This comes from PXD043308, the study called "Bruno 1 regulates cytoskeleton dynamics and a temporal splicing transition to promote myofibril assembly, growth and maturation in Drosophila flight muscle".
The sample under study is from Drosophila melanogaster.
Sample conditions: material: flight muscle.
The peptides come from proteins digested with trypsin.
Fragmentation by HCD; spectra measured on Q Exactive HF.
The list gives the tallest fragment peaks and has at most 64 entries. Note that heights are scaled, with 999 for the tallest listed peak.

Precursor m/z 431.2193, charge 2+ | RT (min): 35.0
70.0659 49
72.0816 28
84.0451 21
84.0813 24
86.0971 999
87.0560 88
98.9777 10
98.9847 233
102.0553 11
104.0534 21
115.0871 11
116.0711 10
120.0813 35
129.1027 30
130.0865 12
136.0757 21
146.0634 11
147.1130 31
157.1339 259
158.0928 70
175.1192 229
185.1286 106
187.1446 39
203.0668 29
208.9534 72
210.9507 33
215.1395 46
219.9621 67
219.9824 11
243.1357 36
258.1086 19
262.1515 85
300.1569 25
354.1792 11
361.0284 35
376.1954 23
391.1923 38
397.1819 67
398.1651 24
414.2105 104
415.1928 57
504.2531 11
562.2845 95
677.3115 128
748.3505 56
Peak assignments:
m/z 175.1192: y1
m/z 391.1923: y3
m/z 748.3505: y6
m/z 158.0928: y1-NH3
m/z 84.0451: imm(E-H2O)
m/z 86.0971: imm(L/I)
m/z 102.0553: imm(E)
Rank 1: LLDESER
Conf.: less likely, 25%
Could also be: LVEEESR [less likely, 20%]; another sequence or form [about even, 55%]
Another sequence also explains some of the peaks.
Observed mass: 860.424 Da